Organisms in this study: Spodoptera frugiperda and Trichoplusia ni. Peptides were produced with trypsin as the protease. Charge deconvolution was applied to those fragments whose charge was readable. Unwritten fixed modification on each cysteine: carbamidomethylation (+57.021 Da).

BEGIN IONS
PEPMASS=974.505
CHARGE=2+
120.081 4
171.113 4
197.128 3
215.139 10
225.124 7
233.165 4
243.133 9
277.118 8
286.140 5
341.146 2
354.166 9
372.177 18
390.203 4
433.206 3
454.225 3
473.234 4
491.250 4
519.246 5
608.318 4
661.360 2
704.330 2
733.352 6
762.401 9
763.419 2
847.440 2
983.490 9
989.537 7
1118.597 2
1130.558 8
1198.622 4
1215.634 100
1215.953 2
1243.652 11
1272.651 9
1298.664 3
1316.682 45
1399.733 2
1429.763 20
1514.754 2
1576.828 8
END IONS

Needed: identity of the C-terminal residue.
Arginine (R)

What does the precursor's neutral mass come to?
1946.995 Da. Working: subtract the proton mass 1.00728 from the m/z, then multiply by 2.

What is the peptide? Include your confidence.
ELEFITPENITTTGNLR
Estimated confidence: very high, 99%

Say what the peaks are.
y6+ = 661.360, y7+ +T = 762.401, y9+ +NI = 989.537, y11+ +PE = 1215.634, y11++ = 608.318, y12+ +T = 1316.682, y13+ +I = 1429.763, y14+ +F = 1576.828, b2+ +EL = 243.133, b3+ +E = 372.177, b4+ +F = 519.246, y11-NH3+ = 1198.622, y12-H2O+ = 1298.664, b2-H2O+ = 225.124, b3-H2O+ = 354.166, a2+ = 215.139, a4+ = 491.250, int(EF) = 277.118, int(PEN) = 341.146, int(LEF) = 390.203, immonium F = 120.081

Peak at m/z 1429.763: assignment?
The peak at m/z 1429.763 comes from y13+, that is, the last 13 residues (ITPENITTTGNLR), charge 1+.